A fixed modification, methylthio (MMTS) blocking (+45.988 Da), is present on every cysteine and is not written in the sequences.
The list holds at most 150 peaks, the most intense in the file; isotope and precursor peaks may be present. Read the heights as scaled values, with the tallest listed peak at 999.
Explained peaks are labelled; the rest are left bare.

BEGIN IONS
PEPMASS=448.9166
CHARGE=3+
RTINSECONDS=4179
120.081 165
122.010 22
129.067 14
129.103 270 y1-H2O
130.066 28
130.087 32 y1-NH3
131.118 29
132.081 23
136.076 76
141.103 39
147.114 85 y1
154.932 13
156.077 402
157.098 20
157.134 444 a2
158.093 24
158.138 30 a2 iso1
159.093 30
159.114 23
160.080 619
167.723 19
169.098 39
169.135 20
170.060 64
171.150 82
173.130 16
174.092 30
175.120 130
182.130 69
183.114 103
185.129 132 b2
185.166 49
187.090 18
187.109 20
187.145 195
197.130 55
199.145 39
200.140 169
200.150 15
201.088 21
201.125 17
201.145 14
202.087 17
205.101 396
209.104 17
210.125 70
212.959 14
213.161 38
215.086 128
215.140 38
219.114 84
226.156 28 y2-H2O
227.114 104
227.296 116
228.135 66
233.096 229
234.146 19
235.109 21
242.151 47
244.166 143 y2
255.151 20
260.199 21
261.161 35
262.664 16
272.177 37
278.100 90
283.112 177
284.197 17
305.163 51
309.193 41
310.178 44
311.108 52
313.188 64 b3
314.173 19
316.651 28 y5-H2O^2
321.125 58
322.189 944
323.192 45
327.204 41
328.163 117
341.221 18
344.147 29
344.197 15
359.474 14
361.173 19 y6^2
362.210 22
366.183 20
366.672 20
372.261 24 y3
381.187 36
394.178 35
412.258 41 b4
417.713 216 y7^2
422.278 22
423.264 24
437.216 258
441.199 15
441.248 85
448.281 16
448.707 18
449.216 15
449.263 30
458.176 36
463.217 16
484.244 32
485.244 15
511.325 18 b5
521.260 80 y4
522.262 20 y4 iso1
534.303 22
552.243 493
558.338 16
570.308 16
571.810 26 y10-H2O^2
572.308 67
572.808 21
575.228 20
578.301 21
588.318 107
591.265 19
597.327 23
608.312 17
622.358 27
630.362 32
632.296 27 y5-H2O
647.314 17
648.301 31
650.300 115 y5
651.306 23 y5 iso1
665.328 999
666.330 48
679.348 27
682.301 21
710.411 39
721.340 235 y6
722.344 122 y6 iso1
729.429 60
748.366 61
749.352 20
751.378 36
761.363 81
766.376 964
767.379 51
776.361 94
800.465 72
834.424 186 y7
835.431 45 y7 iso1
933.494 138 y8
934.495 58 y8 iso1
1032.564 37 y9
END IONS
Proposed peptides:
  ALQVVLAECKPK 0.99
Mass error: -1.9 ppm
Intensity explained: 21%
Bonds covered: 10 of 11
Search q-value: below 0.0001
Protein match: ERBB-3 BINDING PROTEIN 1 (EBP1, Q96327)
Precursor neutral mass: 1343.728 Da
Stretches of unproven order: A1-L2

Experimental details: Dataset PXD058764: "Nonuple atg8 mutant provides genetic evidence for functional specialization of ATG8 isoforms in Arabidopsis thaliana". The sample analysed here came from Arabidopsis thaliana. Conditions of this sample: strain: Col-0; material: seedlings, 7-day-old; extract: streptavidin pull-down of biotinylated proteins, on-bead trypsin digest. Enzyme: trypsin. Recorded with HCD fragmentation (instrument: Orbitrap Exploris 480).